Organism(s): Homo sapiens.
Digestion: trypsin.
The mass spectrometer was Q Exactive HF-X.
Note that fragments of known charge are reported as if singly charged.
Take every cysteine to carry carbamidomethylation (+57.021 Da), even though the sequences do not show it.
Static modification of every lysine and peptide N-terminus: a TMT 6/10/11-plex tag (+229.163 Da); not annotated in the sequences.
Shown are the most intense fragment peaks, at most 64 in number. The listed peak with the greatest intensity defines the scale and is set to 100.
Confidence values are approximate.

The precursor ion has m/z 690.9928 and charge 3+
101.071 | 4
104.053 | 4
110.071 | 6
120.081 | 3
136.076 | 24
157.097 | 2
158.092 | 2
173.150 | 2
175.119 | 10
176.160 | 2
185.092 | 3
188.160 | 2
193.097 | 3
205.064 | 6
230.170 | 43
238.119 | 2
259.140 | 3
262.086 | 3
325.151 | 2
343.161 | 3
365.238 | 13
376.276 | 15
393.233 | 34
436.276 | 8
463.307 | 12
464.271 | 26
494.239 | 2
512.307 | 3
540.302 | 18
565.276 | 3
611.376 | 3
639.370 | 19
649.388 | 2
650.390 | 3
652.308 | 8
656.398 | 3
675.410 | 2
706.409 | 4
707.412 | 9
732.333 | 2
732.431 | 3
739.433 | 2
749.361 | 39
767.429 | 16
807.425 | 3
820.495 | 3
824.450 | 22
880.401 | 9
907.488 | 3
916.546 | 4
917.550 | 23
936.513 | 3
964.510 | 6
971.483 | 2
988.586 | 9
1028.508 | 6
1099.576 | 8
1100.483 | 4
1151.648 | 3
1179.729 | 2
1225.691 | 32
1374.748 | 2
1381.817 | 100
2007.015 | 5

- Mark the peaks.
  y1 175.119
y4 494.239
y5 565.276
y6 652.308
y7 749.361
y8 880.401
y10 1100.483
b1 393.233
b2 540.302
b3 639.370
b4 767.429
b5 824.450
b6 971.483
b7 1028.508
y1-NH3 158.092
y2-NH3 259.140
y7-NH3 732.333
b5-NH3 807.425
b6-CH4SO 907.488
b7-CH4SO 964.510
a1 365.238
a2 512.307
a3 611.376
a4 739.433
internal-PS-CO 157.097
internal-PS 185.092
internal-GM[Oxidation] 205.064
internal-GM[Oxidation]G 262.086
internal-PSAS 343.161
imm Q 101.071
imm M 104.053
imm F 120.081
imm Y 136.076
intact tag 230.170

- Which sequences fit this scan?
  YFVQGM[Oxidation]GYMPSASMTR
Match confidence: 99%

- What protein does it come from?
  Protein NDRG1 (NDRG1, Q92597), residues 307 to 322.

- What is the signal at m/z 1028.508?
  Ion b7 is the peak at m/z 1028.508: the first 7 residues (YFVQGMG), charge 1+.

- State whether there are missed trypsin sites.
  Missed cleavages: none.